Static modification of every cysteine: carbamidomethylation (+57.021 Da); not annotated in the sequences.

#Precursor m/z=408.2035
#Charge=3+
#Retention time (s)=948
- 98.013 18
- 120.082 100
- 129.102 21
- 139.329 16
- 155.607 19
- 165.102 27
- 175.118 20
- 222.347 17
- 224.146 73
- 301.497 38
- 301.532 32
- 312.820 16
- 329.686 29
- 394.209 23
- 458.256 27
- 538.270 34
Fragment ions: 175.12 [y1], 329.69 [y5 2+], 394.21 [y6 2+], 458.26 [y7 2+], 538.27 [y8 2+], 120.08 [imm(F)]
Sequence: FCKEPETRR, probability 90%
Modified residues: only the fixed ones | Elemental formula: C51H83N17O16S | Precursor error: -3.1 ppm | Matched intensity: 46% | Measured neutral mass: 1221.589 Da | Residues the ladder does not order: P5-R8

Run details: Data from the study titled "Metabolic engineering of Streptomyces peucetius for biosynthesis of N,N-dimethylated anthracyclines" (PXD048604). Origin (species): Streptomyces peucetius subsp. caesius. The enzyme used for digestion was trypsin. How were the spectra acquired? On Q Exactive HF, using HCD.